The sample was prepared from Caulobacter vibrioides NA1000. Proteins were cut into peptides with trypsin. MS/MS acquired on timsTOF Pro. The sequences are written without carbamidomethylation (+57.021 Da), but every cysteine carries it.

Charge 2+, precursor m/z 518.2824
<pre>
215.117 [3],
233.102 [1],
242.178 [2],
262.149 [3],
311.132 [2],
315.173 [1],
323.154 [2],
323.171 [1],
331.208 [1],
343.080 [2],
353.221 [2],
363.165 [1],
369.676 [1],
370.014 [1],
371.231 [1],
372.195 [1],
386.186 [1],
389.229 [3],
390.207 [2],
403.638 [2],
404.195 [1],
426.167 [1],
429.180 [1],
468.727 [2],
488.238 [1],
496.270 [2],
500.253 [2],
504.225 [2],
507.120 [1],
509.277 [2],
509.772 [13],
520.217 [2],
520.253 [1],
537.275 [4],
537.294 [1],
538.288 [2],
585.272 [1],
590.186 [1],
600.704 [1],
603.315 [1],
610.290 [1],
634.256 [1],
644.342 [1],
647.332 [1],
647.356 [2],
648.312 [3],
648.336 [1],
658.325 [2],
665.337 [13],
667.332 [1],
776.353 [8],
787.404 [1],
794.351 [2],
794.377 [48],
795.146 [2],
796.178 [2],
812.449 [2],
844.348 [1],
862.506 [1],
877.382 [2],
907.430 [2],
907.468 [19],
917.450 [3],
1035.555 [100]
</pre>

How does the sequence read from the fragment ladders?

The precursor at m/z 518.2824 with charge 2+ has a neutral mass of 1034.550 Da.

y ladder, read from the C-terminal end, beginning with water plus a proton (19.018):
y2 262.149: +243.131 = a gap, perhaps D + K, or R + S
y3 390.207: +128.058 = Q
y4 537.275: +147.068 = F
y5 665.337: +128.062 = Q
y6 794.377: +129.040 = E
y7 907.468: +113.091 = L/I
Remainder from the last y ion to MH+: 128.09 = K

Partial sequence: KLEQFQ[243.131 Da]. Each L may be isoleucine.

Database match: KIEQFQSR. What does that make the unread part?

SR accounts for the 243.131 gap (calc. 243.133).
Its calculated mass is 1034.551 Da, and the precursor gives 1034.550.

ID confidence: near certain
Assigned peaks: 262.149 = y2, 315.173 = b5-NH3²⁺, 353.221 = b3-H2O, 363.165 = int. FQS, 371.231 = b3, 372.195 = y3-H2O, 390.207 = y3, 404.195 = int. QFQ, 509.277 = parent-H2O²⁺, 509.772 = parent-NH3²⁺, 520.253 = y4-NH3, 537.275 = y4, 647.332 = y5-H2O, 648.312 = y5-NH3, 665.337 = y5, 776.353 = y6-H2O, 794.377 = y6, 907.468 = y7, 1035.555 = parent